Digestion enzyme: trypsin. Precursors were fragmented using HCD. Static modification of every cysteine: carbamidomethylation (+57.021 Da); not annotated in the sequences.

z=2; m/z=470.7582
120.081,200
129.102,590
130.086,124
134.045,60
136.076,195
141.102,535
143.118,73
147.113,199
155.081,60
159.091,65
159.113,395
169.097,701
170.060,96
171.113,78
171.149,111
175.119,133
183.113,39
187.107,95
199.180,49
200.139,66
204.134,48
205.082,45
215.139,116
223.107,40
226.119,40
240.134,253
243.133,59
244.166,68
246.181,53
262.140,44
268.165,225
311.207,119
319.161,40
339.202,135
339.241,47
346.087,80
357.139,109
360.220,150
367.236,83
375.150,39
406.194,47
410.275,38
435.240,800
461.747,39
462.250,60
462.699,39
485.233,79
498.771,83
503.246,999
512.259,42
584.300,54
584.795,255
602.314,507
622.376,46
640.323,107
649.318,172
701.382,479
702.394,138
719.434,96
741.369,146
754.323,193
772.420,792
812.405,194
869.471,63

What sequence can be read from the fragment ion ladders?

The neutral mass of the precursor (m/z 470.7582, 2+) is 939.502 Da.

Here is the y series, read from the C-terminus and starting from water plus a proton (19.018):
y1 147.113: +128.095 = K
y2 262.140: +115.027 = D
y3 319.161: +57.021 = G
y4 406.194: +87.033 = S
y5 503.246: +97.052 = P
y6 602.314: +99.068 = V
y7 701.382: +99.068 = V
y8 772.420: +71.038 = A
y9 869.471: +97.051 = P
Subtract the last y ion from the whole peptide (MH+): 71.04 = A

Take a proton (1.007) as the start and read the b series from the N-terminus:
b2 169.097: +168.090 = a gap (could be A + P, in either order)
b3 240.134: +71.037 = A
b4 339.202: +99.068 = V

This spectrum was matched to APAVVPSGDK, which has a computed mass of 939.503 Da.

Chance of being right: 0.99
Marked peaks:
| m/z | ion |
|---|---|
| 503.246 | y5 |
| 435.240 | y9^2+ |
| 772.420 | y8 |
| 169.097 | b2 |
| 129.102 | y1-H2O |
| 141.102 | a2 |
| 602.314 | y6 |
| 701.382 | y7 |
| 240.134 | b3 |
| 268.165 | internal PAV |
| 147.113 | y1 |
| 339.202 | b4 |
| 130.086 | y1-NH3 |
| 311.207 | a4 |
| 357.139 | internal PSGD |
| 367.236 | internal PAVV |
| 485.233 | y5-H2O |
| 171.113 | internal AV |
| 143.118 | internal AV-CO |
| 869.471 | y9 |
| 462.250 | p-NH3^2+ |
| 584.300 | y6-H2O |
| 406.194 | y4 |
| 262.140 | y2 |
| 319.161 | y3 |